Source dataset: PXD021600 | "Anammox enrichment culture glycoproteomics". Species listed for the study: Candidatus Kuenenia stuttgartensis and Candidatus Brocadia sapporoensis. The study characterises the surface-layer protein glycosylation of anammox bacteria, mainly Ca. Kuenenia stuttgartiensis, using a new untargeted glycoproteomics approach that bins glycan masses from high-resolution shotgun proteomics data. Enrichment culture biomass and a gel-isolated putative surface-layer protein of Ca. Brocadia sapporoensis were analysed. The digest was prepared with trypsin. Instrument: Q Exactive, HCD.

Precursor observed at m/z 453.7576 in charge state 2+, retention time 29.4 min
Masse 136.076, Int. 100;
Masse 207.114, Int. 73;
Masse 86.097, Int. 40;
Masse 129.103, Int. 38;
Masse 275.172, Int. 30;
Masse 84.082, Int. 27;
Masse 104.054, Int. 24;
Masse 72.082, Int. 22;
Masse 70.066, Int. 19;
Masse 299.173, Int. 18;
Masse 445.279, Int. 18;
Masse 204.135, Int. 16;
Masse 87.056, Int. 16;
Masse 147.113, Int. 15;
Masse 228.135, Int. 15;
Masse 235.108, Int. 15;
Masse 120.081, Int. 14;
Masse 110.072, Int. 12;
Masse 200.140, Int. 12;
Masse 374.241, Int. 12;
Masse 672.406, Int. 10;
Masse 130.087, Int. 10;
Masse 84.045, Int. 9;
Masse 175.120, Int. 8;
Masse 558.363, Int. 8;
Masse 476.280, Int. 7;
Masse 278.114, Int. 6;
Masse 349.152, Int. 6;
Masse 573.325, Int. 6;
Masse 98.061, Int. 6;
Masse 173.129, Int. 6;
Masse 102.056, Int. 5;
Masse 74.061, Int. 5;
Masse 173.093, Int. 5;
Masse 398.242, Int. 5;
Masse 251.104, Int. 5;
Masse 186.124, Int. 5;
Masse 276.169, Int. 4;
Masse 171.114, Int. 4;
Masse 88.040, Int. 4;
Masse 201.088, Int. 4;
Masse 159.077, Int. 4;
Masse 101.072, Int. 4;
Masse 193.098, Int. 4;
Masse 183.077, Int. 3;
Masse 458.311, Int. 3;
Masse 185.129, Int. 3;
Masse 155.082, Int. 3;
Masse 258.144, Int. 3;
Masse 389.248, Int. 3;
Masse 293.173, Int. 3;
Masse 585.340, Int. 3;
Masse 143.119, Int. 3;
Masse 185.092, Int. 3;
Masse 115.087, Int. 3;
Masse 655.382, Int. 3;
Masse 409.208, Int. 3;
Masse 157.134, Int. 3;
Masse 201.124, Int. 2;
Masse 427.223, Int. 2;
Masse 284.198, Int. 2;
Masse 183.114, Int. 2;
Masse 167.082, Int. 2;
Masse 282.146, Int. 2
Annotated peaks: y(1) = 147.113, y(2) = 204.135, y(3) = 275.172, y(4) = 374.241, y(5) = 445.279, y(6) = 558.363, y(7) = 672.406, b(2) = 235.108, b(3) = 349.152, y(1)-18 = 129.103, y(1)-17 = 130.087, y(2)-18 = 186.124, y(3)-17 = 258.144, y(7)-17 = 655.382, a(2) = 207.114, int(AV-28) = 143.119, int(IA-28) = 157.134, int(AV) = 171.114, int(IA) = 185.129, int(NI-28) = 200.140, int(NI) = 228.135, int(YN) = 278.114, int(IAV) = 284.198, int(NIA) = 299.173, int(NIAV) = 398.242, imm(V) = 72.082, imm(K-17) = 84.082, imm(L/I) = 86.097, imm(N) = 87.056, imm(Y) = 136.076
Possible sequences: {"AYNIAVAGK": "99%"}
PTMs: none
Elemental formula: C41H67N11O12
Mass error: +3.9 ppm
Explained intensity: 74%
Bonds covered: 7 of 8